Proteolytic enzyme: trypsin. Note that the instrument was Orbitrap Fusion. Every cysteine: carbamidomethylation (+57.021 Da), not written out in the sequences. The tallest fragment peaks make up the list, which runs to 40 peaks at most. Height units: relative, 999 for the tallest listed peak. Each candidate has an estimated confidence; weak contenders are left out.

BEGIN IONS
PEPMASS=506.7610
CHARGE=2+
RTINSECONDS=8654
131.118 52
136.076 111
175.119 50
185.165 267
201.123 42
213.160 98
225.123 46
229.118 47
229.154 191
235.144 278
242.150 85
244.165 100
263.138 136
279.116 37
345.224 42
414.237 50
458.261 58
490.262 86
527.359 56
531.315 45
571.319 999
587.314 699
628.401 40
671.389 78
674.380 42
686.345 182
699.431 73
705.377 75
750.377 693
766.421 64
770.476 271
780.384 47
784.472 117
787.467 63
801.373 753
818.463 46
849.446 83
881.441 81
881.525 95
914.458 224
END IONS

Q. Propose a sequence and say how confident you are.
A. YVYPSVER (prob. 99%)

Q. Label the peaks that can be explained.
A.
136.076  Imm-Y
175.119  y1
235.144  a2
263.138  b2
490.262  y4
587.314  y5
750.377  y6
849.446  y7

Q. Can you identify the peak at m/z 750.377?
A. The peak at m/z 750.377 is the ion y6, which here means the last 6 residues (YPSVER), charge 1+.